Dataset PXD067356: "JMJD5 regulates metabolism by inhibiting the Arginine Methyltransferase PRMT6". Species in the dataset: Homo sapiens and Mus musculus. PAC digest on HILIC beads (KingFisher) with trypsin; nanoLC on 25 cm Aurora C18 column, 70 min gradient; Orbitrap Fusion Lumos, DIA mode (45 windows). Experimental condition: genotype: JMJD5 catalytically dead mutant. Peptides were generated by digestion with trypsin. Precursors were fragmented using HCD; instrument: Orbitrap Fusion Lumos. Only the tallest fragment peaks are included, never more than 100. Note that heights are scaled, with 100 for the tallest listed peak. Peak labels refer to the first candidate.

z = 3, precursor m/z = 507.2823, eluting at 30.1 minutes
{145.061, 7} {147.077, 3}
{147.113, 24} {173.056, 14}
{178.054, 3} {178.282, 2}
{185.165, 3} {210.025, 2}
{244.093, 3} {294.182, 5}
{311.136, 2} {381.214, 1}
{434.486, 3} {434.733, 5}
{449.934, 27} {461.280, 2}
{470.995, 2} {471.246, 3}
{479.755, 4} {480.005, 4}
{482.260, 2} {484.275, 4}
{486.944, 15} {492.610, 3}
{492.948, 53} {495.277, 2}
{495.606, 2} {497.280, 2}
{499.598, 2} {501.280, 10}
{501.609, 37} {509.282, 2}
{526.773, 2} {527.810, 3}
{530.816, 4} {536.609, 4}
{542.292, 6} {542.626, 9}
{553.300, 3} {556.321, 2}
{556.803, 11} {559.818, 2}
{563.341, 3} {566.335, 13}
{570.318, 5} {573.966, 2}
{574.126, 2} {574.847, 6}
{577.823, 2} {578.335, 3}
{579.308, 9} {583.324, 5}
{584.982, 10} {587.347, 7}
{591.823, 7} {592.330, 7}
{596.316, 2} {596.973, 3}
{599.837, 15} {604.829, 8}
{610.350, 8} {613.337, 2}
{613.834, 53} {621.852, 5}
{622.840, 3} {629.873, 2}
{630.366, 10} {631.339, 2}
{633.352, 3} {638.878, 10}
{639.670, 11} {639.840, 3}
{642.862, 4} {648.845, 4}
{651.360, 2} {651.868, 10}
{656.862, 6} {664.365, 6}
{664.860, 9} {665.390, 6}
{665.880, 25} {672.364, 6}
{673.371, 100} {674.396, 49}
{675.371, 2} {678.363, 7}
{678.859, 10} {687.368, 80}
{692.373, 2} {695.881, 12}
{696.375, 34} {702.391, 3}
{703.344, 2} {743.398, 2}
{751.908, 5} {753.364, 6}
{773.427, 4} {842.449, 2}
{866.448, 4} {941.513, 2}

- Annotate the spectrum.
  147.113 y1 +K | 294.182 y2 +F | 381.214 y3 +S | 482.260 y4 +T | 553.300 y5 +A | 461.280 y8++ +VLR | 574.847 y10++ +AR | 638.878 y11++ +Q | 674.396 y12++ +A | 449.934 y12+++ | 173.056 b1 +(carb)-E | 244.093 b2 +A | 484.275 b8++ | 570.318 b10++ +AT | 613.834 b11++ +S | 687.368 b12++ +F | 692.373 y6-NH3 | 530.816 y9-NH3++ | 566.335 y10-NH3++ | 629.873 y11-H2O++ | 630.366 y11-NH3++ | 665.390 y12-H2O++ | 665.880 y12-NH3++ | 604.829 b11-H2O++ | 678.363 b12-H2O++ | 678.859 b12-NH3++ | 145.061 a1 | 501.280 parent-H2O+++ | 501.609 parent-NH3+++

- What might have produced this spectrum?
  (carb)-EAQARVLRATSFK
Est. probability: 85%
Competing matches: none